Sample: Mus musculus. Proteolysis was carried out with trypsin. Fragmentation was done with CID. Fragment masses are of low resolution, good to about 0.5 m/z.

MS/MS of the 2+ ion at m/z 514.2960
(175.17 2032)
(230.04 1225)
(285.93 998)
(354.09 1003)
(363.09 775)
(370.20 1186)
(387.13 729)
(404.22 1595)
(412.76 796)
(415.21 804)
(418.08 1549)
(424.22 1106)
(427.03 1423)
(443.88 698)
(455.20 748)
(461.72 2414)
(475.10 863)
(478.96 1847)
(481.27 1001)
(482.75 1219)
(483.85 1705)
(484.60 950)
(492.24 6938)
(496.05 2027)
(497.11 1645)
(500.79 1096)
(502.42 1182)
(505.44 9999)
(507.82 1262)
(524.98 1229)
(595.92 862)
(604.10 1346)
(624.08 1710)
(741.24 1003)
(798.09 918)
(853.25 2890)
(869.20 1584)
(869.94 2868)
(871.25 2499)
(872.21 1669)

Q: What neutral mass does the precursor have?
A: Neutral mass = 2 × (m/z − 1.00728) = 1026.577 Da.

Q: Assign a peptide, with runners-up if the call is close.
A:
1. (+229.16)-GHTVTQR: 98%

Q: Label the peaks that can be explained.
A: 175.17 is y1+, 404.22 is y3+, 604.10 is y5+, 741.24 is y6+, 424.22 is b2+, 524.98 is b3+, 624.08 is b4+, 363.09 is b5++, 853.25 is b6+, 285.93 is y2-NH3+, 387.13 is y3-NH3+, 505.44 is p-H2O++

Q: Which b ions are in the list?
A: b2, b3, b4, b5 and b6.